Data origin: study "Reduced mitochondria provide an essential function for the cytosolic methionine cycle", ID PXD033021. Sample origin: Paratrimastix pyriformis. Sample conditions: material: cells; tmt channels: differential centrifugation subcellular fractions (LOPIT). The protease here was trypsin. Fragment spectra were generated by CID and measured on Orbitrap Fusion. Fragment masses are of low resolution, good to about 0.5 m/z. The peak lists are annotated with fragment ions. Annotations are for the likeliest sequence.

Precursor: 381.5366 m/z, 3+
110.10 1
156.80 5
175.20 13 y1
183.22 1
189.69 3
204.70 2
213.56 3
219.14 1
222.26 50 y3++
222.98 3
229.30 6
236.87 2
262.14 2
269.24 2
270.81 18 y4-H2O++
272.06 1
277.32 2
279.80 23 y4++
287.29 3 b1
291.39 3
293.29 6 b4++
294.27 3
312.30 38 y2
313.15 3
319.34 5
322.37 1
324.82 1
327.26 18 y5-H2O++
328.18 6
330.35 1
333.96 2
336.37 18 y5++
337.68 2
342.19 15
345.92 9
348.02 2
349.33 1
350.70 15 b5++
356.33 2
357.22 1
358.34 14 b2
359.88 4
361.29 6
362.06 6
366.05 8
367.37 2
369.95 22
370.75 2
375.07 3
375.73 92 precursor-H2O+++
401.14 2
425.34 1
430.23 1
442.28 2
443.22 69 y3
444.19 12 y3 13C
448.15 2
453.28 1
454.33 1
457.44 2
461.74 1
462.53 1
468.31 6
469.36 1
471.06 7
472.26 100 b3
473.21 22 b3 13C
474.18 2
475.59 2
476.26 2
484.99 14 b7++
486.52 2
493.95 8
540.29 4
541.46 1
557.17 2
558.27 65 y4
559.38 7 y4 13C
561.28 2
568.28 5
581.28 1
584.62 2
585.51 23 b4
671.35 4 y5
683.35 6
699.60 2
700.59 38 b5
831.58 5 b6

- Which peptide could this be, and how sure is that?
  [TMT6plex]-GANLDMHR
Conf.: 99%

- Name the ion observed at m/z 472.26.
  m/z 472.26 represents b3, namely the first 3 residues (GAN), charge 1+.

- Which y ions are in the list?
  y1, y2, y3, y4 and y5.

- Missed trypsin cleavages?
  None present.

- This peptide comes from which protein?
  Hydrogenase maturase (PAPYR_1252, A0ABQ8UWZ2), residues 132 to 139; number of other genes with the same peptide: 1.